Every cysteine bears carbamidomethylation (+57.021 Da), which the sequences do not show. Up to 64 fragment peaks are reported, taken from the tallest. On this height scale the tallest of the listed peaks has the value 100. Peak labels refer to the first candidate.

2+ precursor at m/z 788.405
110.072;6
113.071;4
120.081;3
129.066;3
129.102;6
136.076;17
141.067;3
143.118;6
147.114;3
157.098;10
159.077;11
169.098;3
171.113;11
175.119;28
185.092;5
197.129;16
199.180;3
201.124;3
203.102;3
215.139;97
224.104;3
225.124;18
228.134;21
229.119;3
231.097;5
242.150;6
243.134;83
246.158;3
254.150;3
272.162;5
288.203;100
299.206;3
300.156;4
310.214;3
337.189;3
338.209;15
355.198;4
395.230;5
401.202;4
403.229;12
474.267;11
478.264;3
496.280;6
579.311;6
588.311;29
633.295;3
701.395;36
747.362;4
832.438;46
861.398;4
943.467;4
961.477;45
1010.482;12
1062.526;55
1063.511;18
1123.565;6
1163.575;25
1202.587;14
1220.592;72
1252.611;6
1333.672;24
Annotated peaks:
141.067  internal GT-H2O
143.118  internal LG-CO
159.077  internal GT
171.113  internal LG
175.119  y1
185.092  internal TT-H2O
201.124  internal DL-CO
203.102  internal TT
215.139  a2
225.124  b2-H2O
228.134  internal LN
229.119  internal DL
231.097  internal TE
243.134  b2
254.150  internal LGT-H2O
272.162  internal LGT
288.203  y2
300.156  internal ADL
338.209  b3-H2O
395.230  b4-H2O
403.229  y3
474.267  y4
496.280  b5-H2O
588.311  y5
701.395  y6
832.438  y7
943.467  y8-H2O
961.477  y8
1062.526  y9
1163.575  y10
1202.587  y11-H2O
1220.592  y11
1333.672  y12
Rank 1: ELLGTTEMLNADLR
Probability: 99%
Runners-up: none in contention
Mods: none
Molecular formula: C66H114N18O24S
Monoisotopic mass: 1574.7974 Da
Intensity explained: 83%
Backbone bonds with an ion: 12 of 13
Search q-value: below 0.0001
Protein match: Transcriptional regulator, TetR family (Pden_4630, A1BAZ9)
Species: Paracoccus denitrificans

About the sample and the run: Biological source: Paracoccus denitrificans PD1222. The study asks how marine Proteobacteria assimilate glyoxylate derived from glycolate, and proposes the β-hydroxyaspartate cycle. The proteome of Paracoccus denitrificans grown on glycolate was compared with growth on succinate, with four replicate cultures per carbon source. Mid-exponential cells in minimal medium with succinate or glycolate; SDS lysis with heat and sonication, TCEP reduction, iodoacetamide alkylation, SP3 cleanup, trypsin digestion, C18 desalting; LC-MS/MS on Q Exactive. Experimental condition: strain: PD1222; material: cells; time: mid-exponential phase; extract: SDS lysate, tryptic peptides (SP3). The digestion used trypsin. Source instrument: Q Exactive.